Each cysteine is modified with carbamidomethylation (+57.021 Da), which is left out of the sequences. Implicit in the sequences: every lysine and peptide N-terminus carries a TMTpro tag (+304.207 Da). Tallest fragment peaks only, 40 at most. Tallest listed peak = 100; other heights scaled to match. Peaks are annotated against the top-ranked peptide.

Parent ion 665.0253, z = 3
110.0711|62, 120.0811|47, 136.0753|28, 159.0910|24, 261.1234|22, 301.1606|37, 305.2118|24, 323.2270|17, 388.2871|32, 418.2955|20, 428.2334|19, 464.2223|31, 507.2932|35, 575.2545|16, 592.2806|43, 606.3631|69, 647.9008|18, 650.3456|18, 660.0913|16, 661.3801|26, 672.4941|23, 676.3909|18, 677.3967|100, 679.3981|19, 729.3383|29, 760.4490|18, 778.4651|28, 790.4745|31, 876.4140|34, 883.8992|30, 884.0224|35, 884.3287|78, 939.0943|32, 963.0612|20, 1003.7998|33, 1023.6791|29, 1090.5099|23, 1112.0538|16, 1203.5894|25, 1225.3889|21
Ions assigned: 301.16 = y3 +S[-18.0106]GR | 464.22 = y4 +Y | 592.28 = y5 +Q | 729.34 = y6 +H | 876.41 = y7 +F | 1090.51 = y9 +DV | 1203.59 = y10 +I | 507.29 = b2 +AM | 606.36 = b3 +V | 677.40 = b4 +A | 790.47 = b5 +L | 575.25 = y5-17 | 110.07 = immonium H | 120.08 = immonium F | 136.08 = immonium Y | 305.21 = whole tag
Interpretation: AMVALIDVFHQYS[-18.0106]GR (confidence 0.85)
Modifications: dehydration on S13 | Chemical formula: C85[13C]7H142N22[15N]2O23S | Precursor mass error: -1.8 ppm | Intensity explained: 51% | Backbone bonds with an ion: 10 of 14 | Protein's organism: Homo sapiens | Measured neutral mass: 1992.054 Da | Residues whose order the peaks leave open: A1-M2, D7-V8, S13-R15

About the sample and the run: The sample was sourced from Homo sapiens. Experimental condition: run type: fraction series; material: spinal cord tissue; extract: high-pH reversed-phase peptide fraction; fraction: 43. Proteins were proteolysed with trypsin. Tandem mass spectra were obtained on Orbitrap Astral by means of HCD fragmentation.